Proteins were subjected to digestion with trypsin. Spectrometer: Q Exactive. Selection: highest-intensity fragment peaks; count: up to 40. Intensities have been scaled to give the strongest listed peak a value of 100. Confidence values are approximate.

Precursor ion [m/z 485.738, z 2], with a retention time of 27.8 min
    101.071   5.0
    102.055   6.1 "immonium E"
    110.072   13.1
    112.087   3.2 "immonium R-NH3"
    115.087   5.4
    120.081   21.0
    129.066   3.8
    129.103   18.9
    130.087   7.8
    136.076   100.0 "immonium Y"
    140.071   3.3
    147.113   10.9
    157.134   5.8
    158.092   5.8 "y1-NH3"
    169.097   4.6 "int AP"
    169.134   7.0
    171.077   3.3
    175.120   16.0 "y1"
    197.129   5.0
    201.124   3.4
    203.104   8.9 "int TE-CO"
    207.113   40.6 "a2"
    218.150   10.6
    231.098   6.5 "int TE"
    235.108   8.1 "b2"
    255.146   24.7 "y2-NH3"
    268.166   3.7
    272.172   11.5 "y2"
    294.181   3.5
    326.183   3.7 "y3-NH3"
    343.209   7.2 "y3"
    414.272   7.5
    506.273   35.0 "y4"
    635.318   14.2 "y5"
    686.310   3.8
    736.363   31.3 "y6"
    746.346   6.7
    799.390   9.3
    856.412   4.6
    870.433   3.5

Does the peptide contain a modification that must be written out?
No, there is none to report.

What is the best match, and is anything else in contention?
{"AYTEYAPR": 0.99}